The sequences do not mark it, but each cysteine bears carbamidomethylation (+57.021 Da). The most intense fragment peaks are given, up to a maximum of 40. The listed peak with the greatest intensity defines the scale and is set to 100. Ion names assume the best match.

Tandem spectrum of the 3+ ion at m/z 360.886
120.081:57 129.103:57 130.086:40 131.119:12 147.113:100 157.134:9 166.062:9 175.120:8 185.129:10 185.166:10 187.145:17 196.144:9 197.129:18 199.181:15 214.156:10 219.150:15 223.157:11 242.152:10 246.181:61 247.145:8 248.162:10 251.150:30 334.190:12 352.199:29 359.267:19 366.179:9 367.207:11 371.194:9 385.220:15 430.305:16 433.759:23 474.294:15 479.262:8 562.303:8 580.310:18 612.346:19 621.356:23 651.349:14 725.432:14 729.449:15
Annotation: y1 147.113 | y2 246.181 | y3 359.267 | y4 430.305 | y7 729.449 | y8²⁺ 433.759 | b3 352.199 | b5 580.310 | b6 651.349 | y1-H2O 129.103 | y1-NH3 130.086 | b2-H2O 197.129 | b3-H2O 334.190 | b5-H2O 562.303 | a2 187.145 | internal AI-CO 157.134 | internal AI 185.129 | internal LH-CO 223.157 | internal LH 251.150 | internal HID 366.179 | internal IDAA 371.194 | internal LHID 479.262
Interpretation: TLHIDAAIVK 0.99
PTMs: none
Cleavages seen: 7 of 9
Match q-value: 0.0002
Stretches of unproven order: T1-L2, I4-D5

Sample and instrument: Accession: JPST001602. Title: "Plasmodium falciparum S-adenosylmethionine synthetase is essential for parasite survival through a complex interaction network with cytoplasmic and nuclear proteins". Recorded for this sample: organism: Plasmodium falciparum; strain: NF54; extract: streptavidin pull-down of biotinylated proteins; method: nanoLC-MS/MS Orbitrap Exploris 480 DDA positive mode. The digestion used trypsin. Note that fragmentation was by HCD.